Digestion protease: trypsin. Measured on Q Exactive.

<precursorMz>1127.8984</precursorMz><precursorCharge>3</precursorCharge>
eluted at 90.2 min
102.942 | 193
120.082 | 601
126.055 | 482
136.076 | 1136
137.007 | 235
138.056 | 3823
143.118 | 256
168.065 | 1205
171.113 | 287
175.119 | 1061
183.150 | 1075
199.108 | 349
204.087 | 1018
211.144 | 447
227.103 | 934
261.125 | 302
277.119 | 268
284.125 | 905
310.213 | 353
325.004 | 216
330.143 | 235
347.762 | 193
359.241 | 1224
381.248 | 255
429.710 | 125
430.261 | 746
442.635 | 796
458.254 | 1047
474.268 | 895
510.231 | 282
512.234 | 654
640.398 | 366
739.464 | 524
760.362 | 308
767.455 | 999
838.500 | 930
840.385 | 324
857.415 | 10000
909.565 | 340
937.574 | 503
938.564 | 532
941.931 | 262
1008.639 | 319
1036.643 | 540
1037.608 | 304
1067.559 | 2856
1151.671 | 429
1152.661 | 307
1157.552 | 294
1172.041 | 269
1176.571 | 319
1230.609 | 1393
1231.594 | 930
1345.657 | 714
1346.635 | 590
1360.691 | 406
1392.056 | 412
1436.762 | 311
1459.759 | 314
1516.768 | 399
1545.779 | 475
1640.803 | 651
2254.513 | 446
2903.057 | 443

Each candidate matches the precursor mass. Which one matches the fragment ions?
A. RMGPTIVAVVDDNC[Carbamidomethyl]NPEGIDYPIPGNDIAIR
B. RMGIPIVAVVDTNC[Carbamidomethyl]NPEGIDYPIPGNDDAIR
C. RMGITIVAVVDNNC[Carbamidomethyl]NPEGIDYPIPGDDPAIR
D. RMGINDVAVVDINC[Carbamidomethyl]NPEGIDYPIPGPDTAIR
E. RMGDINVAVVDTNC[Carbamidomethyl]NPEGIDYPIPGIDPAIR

B fits best.

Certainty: 99%
Fragment ions:
y8: 857.415
y10: 1067.559
y11: 1230.609
y3: 359.241
immonium Y: 136.076
internal IP-CO: 183.150
y1: 175.119
b4: 458.254
b7: 767.455
internal PE: 227.103
b8: 838.500
internal PEG: 284.125
y4: 474.268
a4: 430.261
y12: 1345.657
internal PEGID: 512.234
b15: 1640.803
b10: 1036.643
a7: 739.464
b9: 937.574
internal IP: 211.144
b11: 1151.671
internal PIV: 310.213
internal PE-CO: 199.108
y8-NH3: 840.385
a10: 1008.639
y7: 760.362
internal YP: 261.125
internal GI: 171.113
internal GI-CO: 143.118